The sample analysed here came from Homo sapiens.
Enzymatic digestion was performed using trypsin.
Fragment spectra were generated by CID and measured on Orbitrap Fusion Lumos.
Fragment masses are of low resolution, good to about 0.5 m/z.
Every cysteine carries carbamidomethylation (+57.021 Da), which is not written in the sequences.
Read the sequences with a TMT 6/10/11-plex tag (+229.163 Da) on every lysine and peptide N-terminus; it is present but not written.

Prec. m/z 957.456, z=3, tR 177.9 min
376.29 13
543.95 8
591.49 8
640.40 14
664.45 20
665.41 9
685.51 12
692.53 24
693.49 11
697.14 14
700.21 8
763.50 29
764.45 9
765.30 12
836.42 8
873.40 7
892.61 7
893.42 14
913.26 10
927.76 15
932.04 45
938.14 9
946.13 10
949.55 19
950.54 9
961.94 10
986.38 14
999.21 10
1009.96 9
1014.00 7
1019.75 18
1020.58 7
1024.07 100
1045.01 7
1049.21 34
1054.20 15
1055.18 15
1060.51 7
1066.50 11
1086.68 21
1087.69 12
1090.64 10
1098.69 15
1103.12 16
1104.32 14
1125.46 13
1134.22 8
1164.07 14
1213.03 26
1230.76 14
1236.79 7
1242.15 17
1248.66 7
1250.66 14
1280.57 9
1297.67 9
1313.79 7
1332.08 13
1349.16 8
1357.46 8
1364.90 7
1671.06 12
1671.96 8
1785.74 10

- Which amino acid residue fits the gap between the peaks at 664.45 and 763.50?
  A gap of 99.05 fits valine (V), residue mass 99.07.

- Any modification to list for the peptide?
  No, nothing to report.

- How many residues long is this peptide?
  Its length is 19 residues.

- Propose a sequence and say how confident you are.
  - EMCDACEATLFNIHWVCQK - 0.99

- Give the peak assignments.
  763.50 y_4
1086.68 y_6
664.45 y_3
949.55 y_5
640.40 b_9-H2O++
376.29 y_1
1125.46 b_7
765.30 b_4
1087.69 y_6 isotope
665.41 y_3 isotope
950.54 y_5 isotope
938.14 y_13++
1297.67 b_9
764.45 y_4 isotope
836.42 b_5 or b_12++
543.95 y_6++
873.40 y_12++
1313.79 y_8